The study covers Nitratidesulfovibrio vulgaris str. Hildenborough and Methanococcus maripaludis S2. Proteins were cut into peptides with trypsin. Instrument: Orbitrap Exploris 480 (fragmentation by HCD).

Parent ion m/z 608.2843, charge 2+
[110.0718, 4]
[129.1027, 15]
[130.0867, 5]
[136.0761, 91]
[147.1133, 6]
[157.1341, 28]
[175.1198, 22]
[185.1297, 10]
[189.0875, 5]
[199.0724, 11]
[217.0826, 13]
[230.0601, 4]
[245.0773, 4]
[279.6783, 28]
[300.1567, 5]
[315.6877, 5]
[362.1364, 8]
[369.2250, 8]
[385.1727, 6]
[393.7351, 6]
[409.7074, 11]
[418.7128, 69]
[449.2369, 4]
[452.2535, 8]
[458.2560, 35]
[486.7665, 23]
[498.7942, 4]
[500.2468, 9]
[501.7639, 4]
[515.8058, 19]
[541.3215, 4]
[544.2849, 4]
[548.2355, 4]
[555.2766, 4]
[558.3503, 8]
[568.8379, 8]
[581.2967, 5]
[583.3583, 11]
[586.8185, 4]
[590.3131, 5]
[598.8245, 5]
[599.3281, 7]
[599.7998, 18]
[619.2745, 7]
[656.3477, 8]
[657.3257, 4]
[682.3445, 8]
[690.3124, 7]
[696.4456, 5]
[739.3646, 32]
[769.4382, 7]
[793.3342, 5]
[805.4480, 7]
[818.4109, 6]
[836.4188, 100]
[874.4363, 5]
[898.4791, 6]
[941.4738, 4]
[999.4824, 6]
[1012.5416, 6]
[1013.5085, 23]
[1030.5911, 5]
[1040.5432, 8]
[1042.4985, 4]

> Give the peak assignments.
y1 +K (147.1133) | y4 +YAA (452.2535) | y5 +E (581.2967) | y6 +T (682.3445) | y7 +G (739.3646) | y8 +P (836.4188) | y8(2+) (418.7128) | y9 +Y (999.4824) | y9(2+) (500.2468) | b2 +ES (217.0826) | y1-18 (129.1027) | y1-17 (130.0867) | y8-18 (818.4109) | y8-18(2+) (409.7074) | b2-18 (199.0724) | b3-18 (362.1364) | a2 (189.0875) | int PGTE (385.1727) | int PGTEY (548.2355) | int PGTEYA (619.2745) | imm. Y (136.0761)

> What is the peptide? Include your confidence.
ESYPGTEYAAK
Probability: 99%
Probably co-isolated: AIDELDRQVR (2+, m/z 607.83): y1 (175.1198) | b2 (185.1297) | b3 (300.1567) | y4 (558.3503) | b8 (941.4738) | b9 (1040.5432)